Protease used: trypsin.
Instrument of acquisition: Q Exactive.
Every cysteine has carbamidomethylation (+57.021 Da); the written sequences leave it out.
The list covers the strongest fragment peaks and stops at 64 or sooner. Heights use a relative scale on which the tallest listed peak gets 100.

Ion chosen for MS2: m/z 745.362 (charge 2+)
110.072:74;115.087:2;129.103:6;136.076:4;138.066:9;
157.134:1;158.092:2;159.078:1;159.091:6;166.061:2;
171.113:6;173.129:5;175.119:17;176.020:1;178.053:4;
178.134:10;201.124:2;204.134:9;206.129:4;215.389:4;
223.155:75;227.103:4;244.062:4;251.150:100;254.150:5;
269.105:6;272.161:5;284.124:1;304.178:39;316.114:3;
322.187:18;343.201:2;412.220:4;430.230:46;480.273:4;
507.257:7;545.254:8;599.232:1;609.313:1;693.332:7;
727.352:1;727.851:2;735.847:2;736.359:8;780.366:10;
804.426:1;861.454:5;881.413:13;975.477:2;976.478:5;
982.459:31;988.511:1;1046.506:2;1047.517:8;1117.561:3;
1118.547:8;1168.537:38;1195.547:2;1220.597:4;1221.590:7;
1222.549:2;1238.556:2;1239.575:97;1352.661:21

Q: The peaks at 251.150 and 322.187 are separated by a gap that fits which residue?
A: With a residue mass of 71.037, alanine (A) matches the gap of 71.037.

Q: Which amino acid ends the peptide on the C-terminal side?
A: Residue: arginine (R).

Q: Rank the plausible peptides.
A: HLAWTTSWGSSTR, probability 99%

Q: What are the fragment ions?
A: immonium H (110.072) | y1-NH3 (158.092) | immonium W (159.091) | y1 (175.119) | a2 (223.155) | b2 (251.150) | b3-H2O (304.178) | b3 (322.187) | y5 (507.257) | b5 (609.313) | y6 (693.332) | parent-H2O²⁺ (736.359) | y7 (780.366) | y8 (881.413) | y9 (982.459) | y10 (1168.537) | y11-NH3 (1222.549) | y11 (1239.575) | y12 (1352.661)

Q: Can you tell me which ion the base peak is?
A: The ion at m/z 251.150 is b2, corresponding to the first 2 residues (HL), charge 1+.